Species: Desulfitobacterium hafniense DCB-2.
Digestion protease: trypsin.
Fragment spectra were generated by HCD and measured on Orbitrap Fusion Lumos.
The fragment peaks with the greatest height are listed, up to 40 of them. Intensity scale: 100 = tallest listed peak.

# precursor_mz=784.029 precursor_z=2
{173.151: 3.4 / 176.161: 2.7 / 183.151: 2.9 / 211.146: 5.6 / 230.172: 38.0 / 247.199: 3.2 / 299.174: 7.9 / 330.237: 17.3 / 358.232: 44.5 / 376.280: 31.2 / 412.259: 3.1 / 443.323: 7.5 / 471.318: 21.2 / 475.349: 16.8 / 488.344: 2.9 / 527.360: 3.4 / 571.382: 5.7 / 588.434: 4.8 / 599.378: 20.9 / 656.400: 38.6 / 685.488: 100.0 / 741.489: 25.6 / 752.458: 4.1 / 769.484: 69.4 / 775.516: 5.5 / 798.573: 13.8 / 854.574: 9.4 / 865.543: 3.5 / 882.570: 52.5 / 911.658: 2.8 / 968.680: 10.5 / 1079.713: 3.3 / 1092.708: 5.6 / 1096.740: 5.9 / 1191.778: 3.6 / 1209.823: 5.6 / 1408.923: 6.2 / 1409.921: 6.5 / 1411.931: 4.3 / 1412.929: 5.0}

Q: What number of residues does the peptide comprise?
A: The peptide is 10 residues long.

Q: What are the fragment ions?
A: int IP-CO (183.151); int IP (211.146); cleaved tag (230.172); int LQG (299.174); a1 (330.237); b1 (358.232); y1 (376.280); int LQGL (412.259); a2 (443.323); b2 (471.318); y2 (475.349); a3 (571.382); y3 (588.434); b3 (599.378); b4 (656.400); y4 (685.488); a5 (741.489); b5-NH3 (752.458); b5 (769.484); precursor-NH3 2+ (775.516); y5 (798.573); a6 (854.574); b6-NH3 (865.543); b6 (882.570); y6 (911.658); y7 (968.680); y8-NH3 (1079.713); b8 (1092.708); y8 (1096.740); b9 (1191.778); y9 (1209.823)

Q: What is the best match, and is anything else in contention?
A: [+229.1629]-QLQGLIPLVK[+229.1629] (prob. 99%)

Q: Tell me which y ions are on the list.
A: y1, y2, y3, y4, y5, y6, y7, y8 and y9.

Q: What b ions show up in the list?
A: b1, b2, b3, b4, b5, b6, b8 and b9.

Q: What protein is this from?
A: Stage 0 sporulation protein A homolog (Dhaf_3481, B8FQ38), residues 120 to 129.

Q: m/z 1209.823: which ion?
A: The annotation at m/z 1209.823 is y9, which stands for the last 9 residues (LQGLIPLVK), charge 1+.